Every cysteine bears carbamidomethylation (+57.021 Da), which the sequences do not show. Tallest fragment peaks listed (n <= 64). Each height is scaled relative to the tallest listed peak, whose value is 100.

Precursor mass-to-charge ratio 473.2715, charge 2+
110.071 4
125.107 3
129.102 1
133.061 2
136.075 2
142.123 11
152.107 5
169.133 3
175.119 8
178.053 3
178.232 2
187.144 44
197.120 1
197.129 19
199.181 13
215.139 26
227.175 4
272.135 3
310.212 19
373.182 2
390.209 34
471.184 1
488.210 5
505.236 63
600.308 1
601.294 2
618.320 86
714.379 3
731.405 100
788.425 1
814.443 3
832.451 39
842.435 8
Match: LTLIDTNR [confident, 99%]
Modifications: none | Theoretical neutral mass: 944.5291 Da | Share of listed intensity explained: 91% | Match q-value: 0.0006 | Stretches of unproven order: T6-N7
Ion assignments:
y1 175.119
y3 390.209
y4 505.236
y5 618.320
y6 731.405
y7 832.451
b2 215.139
y2-NH3 272.135
y3-NH3 373.182
y4-NH3 488.210
y5-H2O 600.308
y5-NH3 601.294
y6-NH3 714.379
y7-H2O 814.443
b2-H2O 197.129
b3-H2O 310.212
a2 187.144
internal-LI-CO 199.181
internal-LI 227.175

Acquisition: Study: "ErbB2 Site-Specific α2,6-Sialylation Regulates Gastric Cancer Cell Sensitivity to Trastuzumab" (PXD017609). The sample analysed here came from Homo sapiens. The study maps site-specific N-glycosylation of the ErbB2 receptor in gastric cancer cells and asks how ST6Gal1-mediated alpha2,6-sialylation affects trastuzumab sensitivity. ErbB2 was immunoprecipitated from NCI-N87 wild-type and three CRISPR ST6GAL1 knockout clones (two biological replicates), gel-purified and analysed by glycoproteomics. Sample details: material: ErbB2 immunoprecipitate, gel band. Peptides were produced with trypsin as the protease. Mass spectrometer Orbitrap Fusion, fragmentation HCD.